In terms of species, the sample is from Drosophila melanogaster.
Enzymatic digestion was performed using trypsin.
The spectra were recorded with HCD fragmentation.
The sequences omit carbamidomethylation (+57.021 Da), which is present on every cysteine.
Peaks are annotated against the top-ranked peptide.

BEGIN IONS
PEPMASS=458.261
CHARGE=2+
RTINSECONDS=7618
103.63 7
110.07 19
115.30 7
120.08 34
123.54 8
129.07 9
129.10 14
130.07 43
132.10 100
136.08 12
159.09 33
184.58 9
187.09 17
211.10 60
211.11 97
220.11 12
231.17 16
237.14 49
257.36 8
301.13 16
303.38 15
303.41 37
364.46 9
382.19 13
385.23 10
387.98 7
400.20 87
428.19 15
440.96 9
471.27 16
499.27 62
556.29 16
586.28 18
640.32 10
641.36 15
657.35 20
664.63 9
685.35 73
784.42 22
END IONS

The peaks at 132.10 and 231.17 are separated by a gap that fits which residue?
With a residue mass of 99.07, valine (V) matches the gap of 99.07.

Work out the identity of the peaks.
132.10 y1 | 231.17 y2 | 237.14 b2 | 400.20 b3 | 499.27 b4 | 685.35 b5 | 784.42 b6 | 382.19 b3-H2O | 471.27 a4 | 657.35 a5 | 301.13 internal HY | 385.23 internal VWV | 586.28 internal HYVW | 110.07 immonium H | 136.08 immonium Y | 159.09 immonium W

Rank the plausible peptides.
VHYVWVL - confident

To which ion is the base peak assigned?
m/z 132.10 represents y1, namely the last residue (L), charge 1+.

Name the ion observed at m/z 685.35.
m/z 685.35 = b5; the first 5 residues (VHYVW), charge 1+.

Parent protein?
Mitochondrial import inner membrane translocase subunit TIM44 (CG11779-RA, H5V8E8), residues 447 to 453 (not unique: other genes encoding it, 3).